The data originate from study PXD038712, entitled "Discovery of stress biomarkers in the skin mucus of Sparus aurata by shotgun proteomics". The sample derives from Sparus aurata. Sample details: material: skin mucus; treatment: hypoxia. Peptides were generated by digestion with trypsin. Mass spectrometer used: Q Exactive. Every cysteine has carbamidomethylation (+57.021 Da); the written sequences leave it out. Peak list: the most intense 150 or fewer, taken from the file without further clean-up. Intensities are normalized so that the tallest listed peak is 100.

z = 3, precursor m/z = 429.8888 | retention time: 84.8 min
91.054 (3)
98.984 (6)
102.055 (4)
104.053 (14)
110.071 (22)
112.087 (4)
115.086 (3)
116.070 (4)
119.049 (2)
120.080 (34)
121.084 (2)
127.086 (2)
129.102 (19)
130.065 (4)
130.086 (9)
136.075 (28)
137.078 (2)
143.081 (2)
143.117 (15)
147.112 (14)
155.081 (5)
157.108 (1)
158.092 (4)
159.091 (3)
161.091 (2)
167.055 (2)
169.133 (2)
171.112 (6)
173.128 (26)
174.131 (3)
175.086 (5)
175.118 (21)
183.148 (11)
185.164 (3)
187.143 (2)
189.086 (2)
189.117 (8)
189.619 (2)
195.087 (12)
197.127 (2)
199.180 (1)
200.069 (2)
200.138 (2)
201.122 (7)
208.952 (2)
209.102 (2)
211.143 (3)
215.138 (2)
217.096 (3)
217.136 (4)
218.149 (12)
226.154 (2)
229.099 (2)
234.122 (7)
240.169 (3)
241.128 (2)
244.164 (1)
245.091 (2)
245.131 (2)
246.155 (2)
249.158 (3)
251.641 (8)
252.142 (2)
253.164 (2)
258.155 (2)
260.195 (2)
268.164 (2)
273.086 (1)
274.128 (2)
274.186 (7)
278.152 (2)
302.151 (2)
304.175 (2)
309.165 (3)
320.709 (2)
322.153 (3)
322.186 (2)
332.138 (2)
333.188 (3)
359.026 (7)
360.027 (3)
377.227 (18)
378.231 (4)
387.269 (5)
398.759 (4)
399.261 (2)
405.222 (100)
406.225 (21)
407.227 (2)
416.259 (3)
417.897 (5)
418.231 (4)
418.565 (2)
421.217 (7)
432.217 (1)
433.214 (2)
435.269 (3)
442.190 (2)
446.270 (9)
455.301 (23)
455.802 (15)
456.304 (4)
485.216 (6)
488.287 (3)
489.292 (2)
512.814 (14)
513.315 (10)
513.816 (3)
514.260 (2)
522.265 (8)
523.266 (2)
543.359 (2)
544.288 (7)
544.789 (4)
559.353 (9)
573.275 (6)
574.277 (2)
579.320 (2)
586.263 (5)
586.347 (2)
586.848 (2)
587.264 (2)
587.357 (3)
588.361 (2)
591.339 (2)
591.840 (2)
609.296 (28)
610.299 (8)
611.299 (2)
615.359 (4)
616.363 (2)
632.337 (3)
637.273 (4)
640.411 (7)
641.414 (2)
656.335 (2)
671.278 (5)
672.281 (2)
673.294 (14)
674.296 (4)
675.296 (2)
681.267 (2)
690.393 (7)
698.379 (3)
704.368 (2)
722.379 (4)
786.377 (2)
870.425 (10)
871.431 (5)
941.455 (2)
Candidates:
1) HGPIPLSTYM[Oxidation]R, 99%
Molecular formula: C57H90N16O16S; Matched intensity: 41%; Protein's organism: Sparus aurata; Precursor neutral mass: 1286.645 Da; Residues whose order the peaks leave open: H1-G2, P3-I4
Explained peaks: 104.053 (immonium M), 110.071 (immonium H), 112.087 (immonium R-NH3), 136.075 (immonium Y), 137.078 (immonium Y 13C), 157.108 (y1-H2O), 158.092 (y1-NH3), 175.118 (y1), 195.087 (b2), 251.641 (b5(2+)), 252.142 (b5(2+) 13C), 258.155 (y2-CH4SO), 268.164 (GPI internal), 274.128 (b3-H2O), 322.153 (y2), 377.227 (a4), 378.231 (a4 13C), 405.222 (b4), 406.225 (b4 13C), 407.227 (b4 13C2), 421.217 (y3-CH4SO), 433.214 (y7-H2O(2+)), 485.216 (y3), 522.265 (y4-CH4SO), 523.266 (y4-CH4SO 13C), 586.263 (y4), 587.264 (y4 13C), 609.296 (y5-CH4SO), 610.299 (y5-CH4SO 13C), 611.299 (y5-CH4SO 13C2), 615.359 (b6), 616.363 (b6 13C), 673.294 (y5), 674.296 (y5 13C), 675.296 (y5 13C2), 722.379 (y6-CH4SO), 786.377 (y6)